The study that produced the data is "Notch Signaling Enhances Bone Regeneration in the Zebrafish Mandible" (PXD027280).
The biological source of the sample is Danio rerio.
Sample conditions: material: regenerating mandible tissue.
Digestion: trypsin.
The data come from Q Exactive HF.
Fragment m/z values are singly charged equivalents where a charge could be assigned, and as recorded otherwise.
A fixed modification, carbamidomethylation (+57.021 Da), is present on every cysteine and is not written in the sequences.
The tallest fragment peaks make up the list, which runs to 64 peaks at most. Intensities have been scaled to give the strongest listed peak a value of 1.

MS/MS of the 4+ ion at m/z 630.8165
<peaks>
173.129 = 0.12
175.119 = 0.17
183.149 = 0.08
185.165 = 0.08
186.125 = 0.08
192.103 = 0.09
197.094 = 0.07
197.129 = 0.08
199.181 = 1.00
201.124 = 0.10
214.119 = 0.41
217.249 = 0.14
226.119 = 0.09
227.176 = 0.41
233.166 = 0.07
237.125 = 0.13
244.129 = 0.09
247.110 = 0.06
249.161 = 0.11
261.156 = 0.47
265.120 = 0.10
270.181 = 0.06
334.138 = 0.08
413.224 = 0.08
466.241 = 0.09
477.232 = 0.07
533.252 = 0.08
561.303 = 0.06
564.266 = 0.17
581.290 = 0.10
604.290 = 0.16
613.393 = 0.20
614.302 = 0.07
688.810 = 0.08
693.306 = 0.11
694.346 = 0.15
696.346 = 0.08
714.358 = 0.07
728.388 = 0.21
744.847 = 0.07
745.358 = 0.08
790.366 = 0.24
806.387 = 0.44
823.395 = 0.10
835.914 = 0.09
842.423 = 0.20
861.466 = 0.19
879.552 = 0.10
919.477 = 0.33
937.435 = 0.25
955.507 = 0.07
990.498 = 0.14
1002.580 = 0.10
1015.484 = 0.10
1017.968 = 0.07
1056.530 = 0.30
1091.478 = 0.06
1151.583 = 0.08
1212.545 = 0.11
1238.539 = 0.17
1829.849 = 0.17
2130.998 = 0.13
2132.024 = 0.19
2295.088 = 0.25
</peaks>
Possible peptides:
1) ILYTSLCHTDLFHLLESTDNK | firm
Calculated monoisotopic mass: 2519.2366 Da; Backbone bonds with an ion: 11 of 20; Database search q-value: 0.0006; From protein: Alcohol dehydrogenase 8b isoform X1 (adh8b, A0AC58H0Q9); Organism: Danio rerio; Precursor neutral mass: 2519.237 Da
Explained peaks:
| m/z | ion |
|---|---|
| 199.181 | a2 |
| 227.176 | b2 |
| 244.129 | y2-NH3 |
| 261.156 | y2 |
| 477.232 | y4 |
| 564.266 | y5 |
| 693.306 | y6 |
| 806.387 | y7 |
| 919.477 | y8 |
| 1015.484 | y17 2+ |
| 1056.530 | y9 |
| 1829.849 | y15 |
| 2130.998 | y18 |